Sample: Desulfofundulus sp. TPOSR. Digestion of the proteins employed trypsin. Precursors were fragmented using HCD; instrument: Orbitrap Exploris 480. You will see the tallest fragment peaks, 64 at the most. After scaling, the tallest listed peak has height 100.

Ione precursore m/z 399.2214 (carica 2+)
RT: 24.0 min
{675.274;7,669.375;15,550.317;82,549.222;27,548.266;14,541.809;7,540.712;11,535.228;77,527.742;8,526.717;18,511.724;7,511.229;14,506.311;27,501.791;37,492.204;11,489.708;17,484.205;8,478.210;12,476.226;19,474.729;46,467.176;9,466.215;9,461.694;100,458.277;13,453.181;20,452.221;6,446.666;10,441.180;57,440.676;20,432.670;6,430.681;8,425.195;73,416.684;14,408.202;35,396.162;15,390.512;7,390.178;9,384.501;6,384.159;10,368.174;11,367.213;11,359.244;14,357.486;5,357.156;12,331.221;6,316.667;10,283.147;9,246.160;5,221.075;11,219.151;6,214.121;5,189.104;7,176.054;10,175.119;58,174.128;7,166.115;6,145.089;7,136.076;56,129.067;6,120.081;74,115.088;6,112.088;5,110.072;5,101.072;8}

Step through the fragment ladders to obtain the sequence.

At charge 2+, a precursor m/z of 399.2214 gives a neutral mass of 796.428 Da.

The y ladder begins at 19.018 (water plus a proton) and is read from the C-terminus:
y1 175.119: +156.101 = R
y2 246.160: +71.041 = A
y3 359.244: +113.084 = L/I
y4 506.311: +147.067 = F
y5 669.375: +163.064 = Y
Intact peptide (MH+) less the final y ion: 128.06 = a gap that fits Q, or A + G (order open)

Putting the steps together: (128.06 Da)YFLAR. This is not a full sequence. L = Leu or Ile.

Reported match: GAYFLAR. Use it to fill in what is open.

128.06: GA, 128.059 by calculation
Total: 796.423 Da calculated, 796.428 Da from the precursor.

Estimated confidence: secure, 98%
What each peak is: y_1 +R (175.119), y_2 +A (246.160), y_3 +L (359.244), y_4 +F (506.311), y_5 +Y (669.375), b_2 +GA (129.067), a_2 (101.072), immonium R-NH3 (112.088), immonium F (120.081), immonium Y (136.076)